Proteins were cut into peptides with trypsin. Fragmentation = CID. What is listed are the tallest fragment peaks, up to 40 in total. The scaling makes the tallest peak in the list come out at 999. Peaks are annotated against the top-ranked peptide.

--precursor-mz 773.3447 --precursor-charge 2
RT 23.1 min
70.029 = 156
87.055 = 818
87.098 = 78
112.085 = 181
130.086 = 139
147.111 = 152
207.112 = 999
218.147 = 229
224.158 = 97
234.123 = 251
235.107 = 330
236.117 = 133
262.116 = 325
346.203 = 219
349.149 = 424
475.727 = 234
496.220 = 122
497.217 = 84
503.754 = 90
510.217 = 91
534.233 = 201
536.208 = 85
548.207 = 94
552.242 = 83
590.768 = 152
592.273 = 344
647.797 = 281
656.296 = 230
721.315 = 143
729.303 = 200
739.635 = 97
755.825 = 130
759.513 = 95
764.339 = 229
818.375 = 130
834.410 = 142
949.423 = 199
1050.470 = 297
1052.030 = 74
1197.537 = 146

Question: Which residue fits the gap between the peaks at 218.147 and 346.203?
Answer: The gap amounts to 128.056; the matching residue is glutamine (Q) at residue mass 128.059.

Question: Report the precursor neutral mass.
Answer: By the relation M = (m/z − 1.00728) × 2, M is 1544.675 Da.

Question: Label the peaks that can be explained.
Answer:
m/z 87.055: imm. N
m/z 130.086: y(1)-NH3
m/z 147.111: y(1)
m/z 207.112: a(2)
m/z 218.147: y(2)
m/z 234.123: FN-CO internal
m/z 235.107: b(2)
m/z 262.116: FN internal
m/z 346.203: y(3)
m/z 349.149: b(3)
m/z 496.220: b(4)
m/z 590.768: y(10)-NH3++
m/z 592.273: y(5)
m/z 656.296: y(11)++
m/z 721.315: y(6)
m/z 764.339: prec-H2O++
m/z 834.410: y(7)
m/z 949.423: y(8)
m/z 1050.470: y(9)
m/z 1197.537: y(10)

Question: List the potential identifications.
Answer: SFNFTDLEDMQAK
Estimated probability: 0.99
Alternative assignments: none found

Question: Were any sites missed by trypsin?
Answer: It has none.